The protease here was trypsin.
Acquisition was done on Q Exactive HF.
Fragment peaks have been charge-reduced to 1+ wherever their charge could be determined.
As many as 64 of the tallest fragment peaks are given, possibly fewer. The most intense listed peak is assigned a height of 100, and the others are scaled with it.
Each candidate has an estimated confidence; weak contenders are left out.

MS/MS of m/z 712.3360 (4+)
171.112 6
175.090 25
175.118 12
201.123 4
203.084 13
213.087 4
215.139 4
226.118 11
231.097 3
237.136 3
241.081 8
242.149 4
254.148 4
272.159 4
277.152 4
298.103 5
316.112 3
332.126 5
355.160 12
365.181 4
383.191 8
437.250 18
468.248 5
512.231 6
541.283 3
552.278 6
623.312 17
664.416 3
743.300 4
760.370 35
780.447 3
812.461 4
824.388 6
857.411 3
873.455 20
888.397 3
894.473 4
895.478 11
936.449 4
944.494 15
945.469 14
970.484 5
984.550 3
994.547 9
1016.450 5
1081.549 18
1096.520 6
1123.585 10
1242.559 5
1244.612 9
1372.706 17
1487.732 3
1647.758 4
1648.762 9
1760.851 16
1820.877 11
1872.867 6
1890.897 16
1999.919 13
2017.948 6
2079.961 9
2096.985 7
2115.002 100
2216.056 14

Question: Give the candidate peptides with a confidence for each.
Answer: AMEEGLTPQEIC(+57.02)DKYHAIHADVYR (confidence 0.99)

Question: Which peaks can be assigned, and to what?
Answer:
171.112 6 int GL
175.090 25 a2
175.118 12 y1
201.123 4 unknown
203.084 13 b2
213.087 4 unknown
215.139 4 int LT
226.118 11 int PQ
231.097 3 unknown
237.136 3 unknown
241.081 8 unknown
242.149 4 unknown
254.148 4 int GLT-H2O
272.159 4 int GLT
277.152 4 unknown
298.103 5 int EEG-H2O
316.112 3 int EEG
332.126 5 b3
355.160 12 int PQE
365.181 4 unknown
383.191 8 unknown
437.250 18 y3
468.248 5 unknown
512.231 6 unknown
541.283 3 y9(2+)
552.278 6 y4
623.312 17 y5
664.416 3 unknown
743.300 4 int PQEIC(+57.02)D
760.370 35 y6
780.447 3 unknown
812.461 4 unknown
824.388 6 y13(2+)
857.411 3 unknown
873.455 20 y7
888.397 3 unknown
894.473 4 unknown
895.478 11 unknown
936.449 4 y15-H2O(2+)
944.494 15 y8
945.469 14 unknown
970.484 5 unknown
984.550 3 unknown
994.547 9 unknown
1016.450 5 unknown
1081.549 18 y9
1096.520 6 unknown
1123.585 10 unknown
1242.559 5 unknown
1244.612 9 y10
1372.706 17 y11
1487.732 3 y12
1647.758 4 y13
1648.762 9 unknown
1760.851 16 y14
1820.877 11 unknown
1872.867 6 y15-NH3
1890.897 16 unknown
1999.919 13 y16-H2O
2017.948 6 y16
2079.961 9 unknown
2096.985 7 y17-H2O
2115.002 100 y17
2216.056 14 y18